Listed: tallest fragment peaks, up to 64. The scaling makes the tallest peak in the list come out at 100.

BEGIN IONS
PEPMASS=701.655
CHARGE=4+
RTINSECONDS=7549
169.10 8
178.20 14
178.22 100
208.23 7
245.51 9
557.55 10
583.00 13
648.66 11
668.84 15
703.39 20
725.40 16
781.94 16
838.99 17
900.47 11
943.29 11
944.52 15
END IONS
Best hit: GLAEHAHLAPPELLLLALGALGWTALR (prob. 90%)
PTMs: none; Elemental formula: C131H211N35O33; Explained intensity: 36%; Backbone bonds with an ion: 7 of 26; Organism: Homo sapiens; Observed mass: 2802.591 Da; Order not shown by the fragments: G1-A9, P10-L13, L16-A17, G19-L21, G22-R27
Explained peaks: y6 = 703.39 | y9 = 944.52 | b9 = 900.47 | b13^2 = 668.84 | b14^2 = 725.40 | b15^2 = 781.94 | b17^3 = 583.00

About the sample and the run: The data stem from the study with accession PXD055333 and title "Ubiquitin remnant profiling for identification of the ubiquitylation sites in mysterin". Sampled organism(s): Homo sapiens. Sample details: strain: HEK293T; material: cells; genotype: mysterin RING finger and RZ finger mutant (H4014N/H4509A) overexpression; extract: K-ε-GG ubiquitin remnant peptide enrichment. Cleaved with trypsin. For these measurements the instrument was Orbitrap Fusion Lumos and fragmentation was done by HCD.